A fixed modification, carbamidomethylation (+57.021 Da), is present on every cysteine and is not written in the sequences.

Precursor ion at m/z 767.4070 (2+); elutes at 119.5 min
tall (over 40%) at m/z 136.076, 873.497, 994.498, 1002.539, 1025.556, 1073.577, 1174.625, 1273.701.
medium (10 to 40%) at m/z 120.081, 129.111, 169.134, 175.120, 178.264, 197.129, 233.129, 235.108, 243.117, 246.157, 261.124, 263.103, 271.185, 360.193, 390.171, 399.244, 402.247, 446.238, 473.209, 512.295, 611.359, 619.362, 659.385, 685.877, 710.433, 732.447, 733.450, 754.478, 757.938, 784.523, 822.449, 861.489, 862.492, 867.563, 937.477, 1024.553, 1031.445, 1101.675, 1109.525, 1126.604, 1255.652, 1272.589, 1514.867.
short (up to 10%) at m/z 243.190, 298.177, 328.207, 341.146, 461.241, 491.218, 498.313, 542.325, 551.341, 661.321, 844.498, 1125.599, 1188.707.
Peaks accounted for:
136.076: immonium Y
169.134: internal PV-CO
175.120: y1
197.129: internal PV
233.129: a2
261.124: b2
298.177: internal PVT
360.193: b3
461.241: b4
512.295: y4
611.359: y5
661.321: b6
685.877: y12^2
710.433: y6
873.497: y7
1002.539: y8
1073.577: y9
1174.625: y10
1273.701: y11
Leading candidate: YPVTAEYVVSHLR (prob. 0.99)
PTMs: none | Elemental formula: C71H108N18O20 | Error: +0.5 ppm | Share of listed intensity explained: 42% | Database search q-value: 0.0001 | Protein: Uncharacterized protein (NXC12_CH03714, A0AAN1EL87) | Protein positions: 31-43

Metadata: The sample is from Rhizobium etli CFN 42. Sample details: strain: CFN42; material: free-living cells; setting: free-living culture; time: 6 h growth; medium: minimal medium with ammonium chloride and succinate. Protease for the digest: trypsin. Fragmentation was carried out by HCD, with LTQ as the instrument.